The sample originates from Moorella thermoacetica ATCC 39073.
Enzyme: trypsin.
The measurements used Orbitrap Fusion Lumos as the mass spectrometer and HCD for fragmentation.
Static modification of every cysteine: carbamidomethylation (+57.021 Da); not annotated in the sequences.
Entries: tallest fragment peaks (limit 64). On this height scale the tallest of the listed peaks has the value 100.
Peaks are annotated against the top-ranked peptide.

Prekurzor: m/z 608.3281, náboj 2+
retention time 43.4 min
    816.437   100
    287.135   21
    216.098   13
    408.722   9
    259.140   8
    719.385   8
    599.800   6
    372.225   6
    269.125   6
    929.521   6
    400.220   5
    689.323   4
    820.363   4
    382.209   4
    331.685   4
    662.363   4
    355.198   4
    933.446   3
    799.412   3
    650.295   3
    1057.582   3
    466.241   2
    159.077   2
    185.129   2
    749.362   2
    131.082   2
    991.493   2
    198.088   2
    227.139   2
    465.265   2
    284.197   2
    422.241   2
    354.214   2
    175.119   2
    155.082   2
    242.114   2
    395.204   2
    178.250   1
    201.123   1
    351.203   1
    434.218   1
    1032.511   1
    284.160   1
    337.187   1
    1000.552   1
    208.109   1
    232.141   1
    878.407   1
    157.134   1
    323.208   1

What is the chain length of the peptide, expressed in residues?
A total of 13 residues.

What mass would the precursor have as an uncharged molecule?
Computed: 1214.642 Da. Method: (m/z − 1.00728) × 2.

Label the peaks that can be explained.
816.437 = y8, 287.135 = b4, 216.098 = b3, 408.722 = y8 2+, 259.140 = a4, 719.385 = y7, 372.225 = a5, 269.125 = b4-H2O, 929.521 = y9, 400.220 = b5, 382.209 = b5-H2O, 331.685 = y6 2+, 662.363 = y6, 799.412 = y8-NH3, 1057.582 = y11, 466.241 = y4, 159.077 = b2, 131.082 = a2, 198.088 = b3-H2O, 465.265 = y9 2+, 422.241 = int(PGPVA), 175.119 = y1, 155.082 = int(PG), 395.204 = y3, 351.203 = int(PGPV), 1000.552 = y10, 232.141 = y2

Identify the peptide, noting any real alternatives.
1. SAGALPGPVAYGR (99%)
Another precursor seems to contribute: IAVLMGGPSSER [z=2] - 185.129 = b2, 284.197 = b3, 689.323 = y7, 820.363 = y8, 933.446 = y9, 1032.511 = y10